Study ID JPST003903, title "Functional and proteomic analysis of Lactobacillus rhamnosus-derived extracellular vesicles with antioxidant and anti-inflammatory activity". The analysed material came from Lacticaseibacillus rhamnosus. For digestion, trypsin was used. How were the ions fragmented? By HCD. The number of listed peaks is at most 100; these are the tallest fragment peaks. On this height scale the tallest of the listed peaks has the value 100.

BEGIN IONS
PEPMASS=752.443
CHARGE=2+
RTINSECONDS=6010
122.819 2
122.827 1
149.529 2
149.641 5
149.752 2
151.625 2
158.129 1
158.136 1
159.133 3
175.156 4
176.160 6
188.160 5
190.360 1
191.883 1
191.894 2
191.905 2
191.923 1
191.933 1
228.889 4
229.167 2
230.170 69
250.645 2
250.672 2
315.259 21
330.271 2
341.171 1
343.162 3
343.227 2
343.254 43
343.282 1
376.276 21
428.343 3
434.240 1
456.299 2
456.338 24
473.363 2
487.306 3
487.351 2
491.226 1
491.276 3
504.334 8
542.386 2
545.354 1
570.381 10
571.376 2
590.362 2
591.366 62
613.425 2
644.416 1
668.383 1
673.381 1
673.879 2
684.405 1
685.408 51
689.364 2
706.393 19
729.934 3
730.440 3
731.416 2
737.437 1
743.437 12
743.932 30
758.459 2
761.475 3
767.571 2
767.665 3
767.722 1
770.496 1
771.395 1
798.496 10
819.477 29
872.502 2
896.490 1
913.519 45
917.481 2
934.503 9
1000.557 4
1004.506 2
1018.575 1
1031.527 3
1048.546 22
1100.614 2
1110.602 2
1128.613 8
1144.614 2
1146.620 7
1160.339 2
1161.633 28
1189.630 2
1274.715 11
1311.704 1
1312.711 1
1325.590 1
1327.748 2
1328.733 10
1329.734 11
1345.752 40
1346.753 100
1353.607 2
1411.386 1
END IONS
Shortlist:
- [TMT6plex]-LLNDIDSQK[TMT6plex] | 0.99
Modifications: a TMT 6/10/11-plex tag on the N-terminus and a TMT 6/10/11-plex tag on K9
Molecular formula: C60[13C]8H116N14[15N]2O21
Monoisotopic mass: 1502.8710 Da
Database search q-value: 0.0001
Measured neutral mass: 1502.871 Da
Order not shown by the fragments: none
Explained peaks:
376.276,y1
504.334,y2
591.366,y3
706.393,y4
819.477,y5
934.503,y6
1048.546,y7
1161.633,y8
343.254,b1
456.338,b2
570.381,b3
685.408,b4
798.496,b5
913.519,b6
1000.557,b7
1128.613,b8
487.306,y2-NH3
689.364,y4-NH3
917.481,y6-NH3
1031.527,y7-NH3
1144.614,y8-NH3
668.383,b4-NH3
896.490,b6-NH3
1110.602,b8-H2O
315.259,a1
428.343,a2
542.386,a3
770.496,a5
1100.614,a8
743.437,parent-H2O++
743.932,parent-NH3++
343.162,int LND
230.170,intact tag